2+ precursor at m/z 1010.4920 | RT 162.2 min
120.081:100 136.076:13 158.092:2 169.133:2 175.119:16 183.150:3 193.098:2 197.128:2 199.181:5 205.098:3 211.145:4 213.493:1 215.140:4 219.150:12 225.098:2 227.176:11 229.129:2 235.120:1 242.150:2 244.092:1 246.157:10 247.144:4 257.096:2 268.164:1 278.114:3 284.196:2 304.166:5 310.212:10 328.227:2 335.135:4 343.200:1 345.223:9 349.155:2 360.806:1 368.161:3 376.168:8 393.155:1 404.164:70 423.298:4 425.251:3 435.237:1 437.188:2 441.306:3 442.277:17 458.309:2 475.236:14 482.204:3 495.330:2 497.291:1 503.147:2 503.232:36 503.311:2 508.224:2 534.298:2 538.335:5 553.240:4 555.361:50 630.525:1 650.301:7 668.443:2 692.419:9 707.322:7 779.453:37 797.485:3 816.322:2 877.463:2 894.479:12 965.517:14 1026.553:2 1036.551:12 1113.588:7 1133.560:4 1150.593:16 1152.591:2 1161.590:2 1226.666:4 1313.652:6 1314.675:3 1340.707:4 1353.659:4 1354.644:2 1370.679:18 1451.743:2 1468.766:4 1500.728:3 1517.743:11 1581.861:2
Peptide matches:
- C[+39.9949]LFVFGYNAADSHPIVAR (prob. 75%)
Neutral mass: 2018.969 Da
Assignments:
175.119 y(1)+
246.157 y(2)+
345.223 y(3)+
458.309 y(4)+
555.361 y(5)+
692.419 y(6)+
779.453 y(7)+
894.479 y(8)+
965.517 y(9)+
1036.551 y(10)+
1150.593 y(11)+
1313.652 y(12)+
1370.679 y(13)+
1517.743 y(14)+
257.096 b(2)+
404.164 b(3)+
503.232 b(4)+
650.301 b(5)+
707.322 b(6)+
158.092 y(1)-NH3+
229.129 y(2)-NH3+
538.335 y(5)-NH3+
1133.560 y(11)-NH3+
1353.659 y(13)-NH3+
1500.728 y(14)-NH3+
376.168 a(3)+
475.236 a(4)+
183.150 internal-PI-CO
205.098 internal-FG
211.145 internal-PI
219.150 internal-FV-CO
225.098 internal-SH
235.120 internal-HP
247.144 internal-FV
278.114 internal-YN
284.196 internal-IVA
304.166 internal-VFG
310.212 internal-PIV
335.135 internal-GYN
368.161 internal-FGY
435.237 internal-SHPI
482.204 internal-FGYN
120.081 Imm-F
136.076 Imm-Y

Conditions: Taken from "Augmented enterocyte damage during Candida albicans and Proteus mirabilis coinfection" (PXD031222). Species listed for the study: Candida albicans and Proteus mirabilis HI4320. Experimental condition: strain: HI4320; medium: KBM cell culture medium; treatment: none (unconditioned medium); time: 5 h. The peptides result from digestion with trypsin. Note that the instrument was Q Exactive HF.